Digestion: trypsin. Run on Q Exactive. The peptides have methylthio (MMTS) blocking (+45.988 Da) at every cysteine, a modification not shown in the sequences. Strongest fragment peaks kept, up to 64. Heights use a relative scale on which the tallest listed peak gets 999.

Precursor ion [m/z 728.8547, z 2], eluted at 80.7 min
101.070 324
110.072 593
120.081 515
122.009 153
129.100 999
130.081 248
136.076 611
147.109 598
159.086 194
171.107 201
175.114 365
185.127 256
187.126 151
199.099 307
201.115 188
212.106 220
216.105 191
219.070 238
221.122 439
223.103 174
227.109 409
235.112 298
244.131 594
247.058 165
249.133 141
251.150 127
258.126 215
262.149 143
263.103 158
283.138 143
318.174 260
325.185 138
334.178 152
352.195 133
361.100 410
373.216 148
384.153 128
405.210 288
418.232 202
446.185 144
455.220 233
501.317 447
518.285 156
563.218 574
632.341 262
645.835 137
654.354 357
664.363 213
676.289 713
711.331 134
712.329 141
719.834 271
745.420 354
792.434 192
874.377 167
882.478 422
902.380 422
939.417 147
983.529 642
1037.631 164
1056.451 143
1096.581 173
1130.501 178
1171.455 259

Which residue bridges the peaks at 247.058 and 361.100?
They sit 114.042 apart, and that matches asparagine (N) (residue mass 114.043).

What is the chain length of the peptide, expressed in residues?
13 residues in total.

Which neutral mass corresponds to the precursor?
1455.695 Da, where the mass equals 2 times (m/z − 1.00728).

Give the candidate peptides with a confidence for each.
CPNLTHLNLSGNK
Match probability: 99%

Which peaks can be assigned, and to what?
imm. H (110.072); a1 (122.009); y2-17 (244.131); b2 (247.058); y3 (318.174); int. PNL (325.185); int. LTH (352.195); b3 (361.100); y7(2+) (373.216); y4 (405.210); y5 (518.285); y6 (632.341); y12-17(2+) (645.835); y12(2+) (654.354); y7 (745.420); y8 (882.478); b8 (939.417); y9 (983.529)

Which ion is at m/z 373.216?
Peak m/z 373.216 -> y7(2+): the last 7 residues (LNLSGNK), charge 2+.